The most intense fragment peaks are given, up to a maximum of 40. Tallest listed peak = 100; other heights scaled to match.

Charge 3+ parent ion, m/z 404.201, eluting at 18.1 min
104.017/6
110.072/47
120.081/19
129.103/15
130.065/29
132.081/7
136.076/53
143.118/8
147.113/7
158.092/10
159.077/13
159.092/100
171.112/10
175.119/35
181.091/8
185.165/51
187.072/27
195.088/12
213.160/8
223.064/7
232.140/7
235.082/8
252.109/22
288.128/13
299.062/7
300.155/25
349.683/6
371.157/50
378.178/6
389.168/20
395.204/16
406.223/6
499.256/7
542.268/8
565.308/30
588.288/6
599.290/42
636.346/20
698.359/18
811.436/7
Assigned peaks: 175.119 = y_1 | 232.140 = y_2 | 395.204 = y_3 | 565.308 = y_5 | 636.346 = y_6 | 252.109 = b_2 | 389.168 = b_3 | 195.088 = b_3(2+) | 288.128 = b_4(2+) | 158.092 = y_1-17 | 378.178 = y_3-17 | 235.082 = b_2-17 | 371.157 = b_3-18 | 143.118 = int. GL-28 | 171.112 = int. GL | 110.072 = immonium H | 136.076 = immonium Y | 159.092 = immonium W
Potential peptides:
- HNHWAGLYGR, 99%
Modified residues: none; Theoretical neutral mass: 1209.5792 Da; Share of listed intensity explained: 59%; Bond coverage: 7 of 9; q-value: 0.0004; Source protein: DNA (cytosine-5)-methyltransferase 1 (DNMT1, P26358); Taxon: Homo sapiens

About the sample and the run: Sample organism: Homo sapiens. The sample: strain: 5-8F nasopharyngeal carcinoma cell line; material: cell lysate; health: nasopharyngeal carcinoma; extract: anti-EphA2 co-immunoprecipitate, SDS-PAGE in-gel tryptic digest. Cleaved with trypsin. The measurements used Q Exactive as the mass spectrometer and HCD for fragmentation.